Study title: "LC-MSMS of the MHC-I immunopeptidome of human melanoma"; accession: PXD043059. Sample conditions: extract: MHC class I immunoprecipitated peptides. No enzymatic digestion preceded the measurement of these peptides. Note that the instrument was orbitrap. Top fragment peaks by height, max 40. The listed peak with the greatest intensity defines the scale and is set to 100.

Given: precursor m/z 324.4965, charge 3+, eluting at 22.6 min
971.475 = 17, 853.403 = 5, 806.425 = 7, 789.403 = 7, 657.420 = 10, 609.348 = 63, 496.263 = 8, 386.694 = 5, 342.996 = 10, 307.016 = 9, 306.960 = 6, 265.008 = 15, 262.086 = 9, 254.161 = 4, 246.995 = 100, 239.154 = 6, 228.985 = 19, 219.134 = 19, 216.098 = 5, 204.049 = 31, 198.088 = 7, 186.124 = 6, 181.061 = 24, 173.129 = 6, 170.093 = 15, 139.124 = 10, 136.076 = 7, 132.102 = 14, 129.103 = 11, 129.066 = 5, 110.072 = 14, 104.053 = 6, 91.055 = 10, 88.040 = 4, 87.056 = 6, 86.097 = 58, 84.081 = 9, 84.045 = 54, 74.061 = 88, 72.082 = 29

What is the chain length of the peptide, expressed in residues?
Residue count: 8.

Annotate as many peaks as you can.
y(1)+ +L = 132.102 | y(2)+ +S = 219.134 | y(5)+ +PRH = 609.348 | b(2)+ +TN = 216.098 | y(7)-CH4SO+ = 806.425 | y(7)-NH3+ = 853.403 | b(2)-H2O+ = 198.088 | a(1)+ = 74.061 | p+ = 971.475 | immonium L/I = 86.097 | immonium N = 87.056 | immonium M = 104.053 | immonium H = 110.072

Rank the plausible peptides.
TNM[Oxidation]PRHSL 99%

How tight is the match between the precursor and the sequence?
With a calculated m/z of 324.4958, the error comes to +2.3 ppm.

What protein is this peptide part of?
Delta and Notch-like epidermal growth factor-related receptor (DNER, Q8NFT8), residues 632 to 639.

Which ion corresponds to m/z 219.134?
The annotation at m/z 219.134 is y(2)+, which stands for the last 2 residues (SL), charge 1+.